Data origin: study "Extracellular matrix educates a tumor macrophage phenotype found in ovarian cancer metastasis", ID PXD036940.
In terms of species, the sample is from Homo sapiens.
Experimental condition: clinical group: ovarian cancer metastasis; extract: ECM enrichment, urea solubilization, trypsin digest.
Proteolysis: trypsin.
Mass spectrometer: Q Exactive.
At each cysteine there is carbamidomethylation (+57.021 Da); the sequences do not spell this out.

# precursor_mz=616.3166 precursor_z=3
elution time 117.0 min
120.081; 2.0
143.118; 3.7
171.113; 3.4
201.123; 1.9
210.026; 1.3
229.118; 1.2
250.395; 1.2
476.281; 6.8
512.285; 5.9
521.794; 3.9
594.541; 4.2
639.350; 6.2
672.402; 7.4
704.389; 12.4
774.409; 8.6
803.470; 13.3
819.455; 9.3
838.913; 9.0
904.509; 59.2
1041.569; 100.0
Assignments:
  120.081 imm(F)
  143.118 a2
  171.113 b2
  201.123 TV internal
  229.118 DL internal
  476.281 y4
  512.285 y9-H2O^2
  704.389 y6
  774.409 y13^2
  803.470 y7
  838.913 y14^2
  904.509 y8
  1041.569 y9
Sequence: VAEFDLMHTVVESLTR
Confidence: 90%
PTMs: none; Chemical formula: C81H131N21O26S; Monoisotopic mass: 1845.9295 Da; Bond coverage: 7 of 15; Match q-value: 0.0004; Protein's organism: Homo sapiens; Precursor neutral mass: 1845.928 Da; Termini: one end was not made by the enzyme